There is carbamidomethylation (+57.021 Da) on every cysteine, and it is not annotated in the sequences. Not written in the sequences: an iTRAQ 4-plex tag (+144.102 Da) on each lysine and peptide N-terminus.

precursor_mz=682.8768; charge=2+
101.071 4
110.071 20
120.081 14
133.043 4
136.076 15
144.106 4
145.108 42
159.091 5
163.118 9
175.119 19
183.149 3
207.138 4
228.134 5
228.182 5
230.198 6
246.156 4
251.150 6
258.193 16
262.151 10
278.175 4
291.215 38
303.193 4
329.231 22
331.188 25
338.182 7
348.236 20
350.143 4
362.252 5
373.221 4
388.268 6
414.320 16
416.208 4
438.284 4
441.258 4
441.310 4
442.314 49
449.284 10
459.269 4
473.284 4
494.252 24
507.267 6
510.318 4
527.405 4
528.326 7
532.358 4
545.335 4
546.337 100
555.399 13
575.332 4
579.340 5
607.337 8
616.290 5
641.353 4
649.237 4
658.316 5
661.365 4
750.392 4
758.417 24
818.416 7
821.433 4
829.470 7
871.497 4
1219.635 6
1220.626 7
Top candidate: WYIPDPTGK, confident, 99%
PTMs: only the fixed ones
Chemical formula: C60[13C]6H97N13[15N]2O16
Intensity explained: 48%
Cleavages seen: 8 of 8
Organism: Mus musculus
Neutral mass: 1363.739 Da
Annotated peaks:
| m/z | ion |
|---|---|
| 136.08 | Y immonium |
| 145.11 | tag ion |
| 159.09 | W immonium |
| 291.22 | y1 |
| 303.19 | a1 |
| 331.19 | b1 |
| 348.24 | y2 |
| 449.28 | y3 |
| 494.25 | b2 |
| 528.33 | y4-H2O |
| 546.34 | y4 |
| 579.34 | a3 |
| 607.34 | b3 |
| 661.37 | y5 |
| 758.42 | y6 |
| 871.50 | y7 |

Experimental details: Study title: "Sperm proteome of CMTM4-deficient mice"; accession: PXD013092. Biological source: Mus musculus. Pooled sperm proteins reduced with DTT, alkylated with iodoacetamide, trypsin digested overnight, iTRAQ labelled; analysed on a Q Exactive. The sample: material: sperm; itraq mix: Cmtm4 knockout and wild type. Digest: trypsin. The mass spectrometer used for acquisition was Q Exactive.